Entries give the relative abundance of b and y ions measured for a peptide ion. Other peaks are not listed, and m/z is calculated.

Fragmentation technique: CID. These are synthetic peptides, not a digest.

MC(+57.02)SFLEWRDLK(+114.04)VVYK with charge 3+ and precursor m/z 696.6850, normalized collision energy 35
292.078 <9> <b2>
310.176 <3> <y2>
379.110 <2> <b3>
409.245 <1> <y3>
508.313 <4> <y4>
555.747 <1> <b8++>
567.835 <2> <y8++>
613.260 <1> <b9++>
639.263 <4> <b5>
660.875 <33> <y9++>
669.802 <2> <b10++>
725.396 <11> <y10++>
750.451 <2> <y5>
768.305 <1> <b6>
781.938 <15> <y11++>
790.871 <2> <b11++>
840.405 <1> <b12++>
855.472 <18> <y12++>
863.535 <2> <y6>
889.939 <6> <b13++>
898.988 <100> <y13++>
971.471 <3> <b14++>
978.562 <33> <y7>

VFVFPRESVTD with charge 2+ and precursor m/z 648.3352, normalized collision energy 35
235.092 <12> <y2>
247.144 <39> <b2>
334.161 <1> <y3>
346.213 <34> <b3>
402.198 <3> <y7++>
421.193 <1> <y4>
475.733 <4> <y8++>
481.758 <1> <b8++>
493.281 <16> <b4>
525.267 <18> <y9++>
531.293 <5> <b9++>
550.235 <3> <y5>
581.816 <37> <b10++>
590.334 <4> <b5>
598.801 <11> <y10++>
706.337 <5> <y6>
746.435 <3> <b6>
803.389 <100> <y7>
875.477 <3> <b7>
950.458 <84> <y8>
962.509 <5> <b8>
1049.526 <58> <y9>
1061.578 <35> <b9>
1162.625 <1> <b10>

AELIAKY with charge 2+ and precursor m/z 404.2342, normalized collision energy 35
182.081 <66> <y1>
201.087 <61> <b2>
304.194 <9> <y5++>
310.176 <8> <y2>
314.171 <40> <b3>
381.213 <35> <y3>
427.255 <16> <b4>
494.297 <36> <y4>
498.292 <19> <b5>
607.381 <100> <y5>
626.387 <48> <b6>
736.424 <2> <y6>

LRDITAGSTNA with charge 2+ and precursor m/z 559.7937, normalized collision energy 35
204.098 <10> <y2>
270.192 <4> <b2>
300.179 <1> <b5++>
305.146 <9> <y3>
364.208 <1> <b7++>
385.219 <3> <b3>
392.178 <6> <y4>
407.725 <4> <b8++>
449.199 <24> <y5>
458.248 <7> <b9++>
498.303 <27> <b4>
503.252 <5> <y10++>
515.270 <100> <b10++>
520.236 <25> <y6>
599.351 <25> <b5>
621.284 <14> <y7>
670.388 <36> <b6>
727.410 <20> <b7>
734.368 <1> <y8>
814.442 <28> <b8>
849.395 <4> <y9>
915.489 <37> <b9>

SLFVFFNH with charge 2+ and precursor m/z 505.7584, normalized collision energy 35
201.123 <30> <b2>
270.120 <3> <y2>
348.192 <37> <b3>
405.700 <46> <y6++>
417.188 <24> <y3>
447.260 <38> <b4>
462.242 <3> <y7++>
564.257 <72> <y4>
594.329 <13> <b5>
663.325 <49> <y5>
741.397 <3> <b6>
810.393 <100> <y6>

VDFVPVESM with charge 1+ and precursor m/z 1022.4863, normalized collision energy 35
362.171 <2> <b3>
366.133 <2> <y3>
461.239 <2> <b4>
558.292 <3> <b5>
562.254 <100> <y5>
657.361 <8> <b6>
661.323 <5> <y6>
786.403 <21> <b7>
808.391 <3> <y7>
873.435 <12> <b8>

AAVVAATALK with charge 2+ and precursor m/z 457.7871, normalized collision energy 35
143.081 <9> <b2>
147.113 <6> <y1>
242.150 <43> <b3>
260.197 <7> <y2>
287.682 <3> <y6++>
331.234 <9> <y3>
337.216 <3> <y7++>
341.218 <36> <b4>
386.750 <73> <y8++>
412.255 <31> <b5>
422.269 <5> <y9++>
432.282 <20> <y4>
483.293 <12> <b6>
503.319 <45> <y5>
574.356 <94> <y6>
584.340 <8> <b7>
655.377 <8> <b8>
673.424 <100> <y7>
768.461 <19> <b9>
772.493 <43> <y8>
843.530 <2> <y9>